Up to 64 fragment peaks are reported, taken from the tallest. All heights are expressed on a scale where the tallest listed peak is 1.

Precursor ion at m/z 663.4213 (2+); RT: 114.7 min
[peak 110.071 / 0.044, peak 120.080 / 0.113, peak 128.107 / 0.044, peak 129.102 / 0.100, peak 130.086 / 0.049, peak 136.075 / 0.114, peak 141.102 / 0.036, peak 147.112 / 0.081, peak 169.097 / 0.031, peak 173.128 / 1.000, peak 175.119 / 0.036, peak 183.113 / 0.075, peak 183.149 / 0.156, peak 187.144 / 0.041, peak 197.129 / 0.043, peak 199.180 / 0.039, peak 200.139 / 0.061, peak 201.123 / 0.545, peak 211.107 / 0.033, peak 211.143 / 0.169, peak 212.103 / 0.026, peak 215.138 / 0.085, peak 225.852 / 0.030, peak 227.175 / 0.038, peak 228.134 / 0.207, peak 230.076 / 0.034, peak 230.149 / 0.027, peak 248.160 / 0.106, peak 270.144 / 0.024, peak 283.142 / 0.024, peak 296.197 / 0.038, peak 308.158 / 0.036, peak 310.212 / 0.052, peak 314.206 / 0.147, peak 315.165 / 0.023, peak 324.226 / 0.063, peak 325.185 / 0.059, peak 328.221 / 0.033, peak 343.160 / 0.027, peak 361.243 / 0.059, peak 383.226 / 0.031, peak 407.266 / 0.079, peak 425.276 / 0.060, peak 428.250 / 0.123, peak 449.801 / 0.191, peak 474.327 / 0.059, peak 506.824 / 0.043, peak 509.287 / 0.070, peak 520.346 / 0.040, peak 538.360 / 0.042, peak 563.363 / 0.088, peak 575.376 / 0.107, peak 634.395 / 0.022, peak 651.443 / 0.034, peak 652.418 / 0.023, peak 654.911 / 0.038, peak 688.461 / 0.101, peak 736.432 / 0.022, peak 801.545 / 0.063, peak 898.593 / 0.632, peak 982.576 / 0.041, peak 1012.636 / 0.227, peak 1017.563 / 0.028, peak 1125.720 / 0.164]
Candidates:
- SILNPLLTLLTK (99%)
Modifications: none | Precursor error: -3.7 ppm | Matched intensity: 84% | Bonds covered: 10 of 11 | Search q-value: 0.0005 | Peptide ends: one end was not made by the enzyme | Stretches of unproven order: S1-I2
Explained peaks: [(129.102, "y1-H2O"), (130.086, "y1-NH3"), (147.112, "y1"), (173.128, "a2"), (183.113, "b2-H2O"), (183.149, "PL-CO internal"), (187.144, "LT-CO internal"), (197.129, "LT-H2O internal"), (199.180, "IL-CO internal"), (200.139, "LN-CO internal"), (201.123, "b2"), (211.143, "PL internal"), (212.103, "NP internal"), (215.138, "LT internal"), (227.175, "IL internal"), (228.134, "LN internal"), (230.149, "y2-H2O"), (248.160, "y2"), (296.197, "b3-H2O"), (310.212, "LLT-H2O internal"), (314.206, "b3"), (324.226, "PLL internal"), (325.185, "LNP internal"), (328.221, "LLT internal"), (361.243, "y3"), (425.276, "PLLT internal"), (428.250, "b4"), (449.801, "y8++"), (474.327, "y4"), (506.824, "y9++"), (538.360, "PLLTL internal"), (563.363, "y10++"), (575.376, "y5"), (651.443, "PLLTLL internal"), (654.911, "parent-NH3++"), (688.461, "y6"), (801.545, "y7"), (898.593, "y8"), (1012.636, "y9"), (1125.720, "y10")]

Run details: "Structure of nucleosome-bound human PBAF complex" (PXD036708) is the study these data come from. Source organism: Homo sapiens. The sample: strain: Expi293F; material: purified recombinant PBAF complex bound to acetylated nucleosome; treatment: DSS cross-linking with ADP-BeF3. Protein digestion was performed with trypsin. Mass spectrometer: Q Exactive. Fragmentation method: HCD.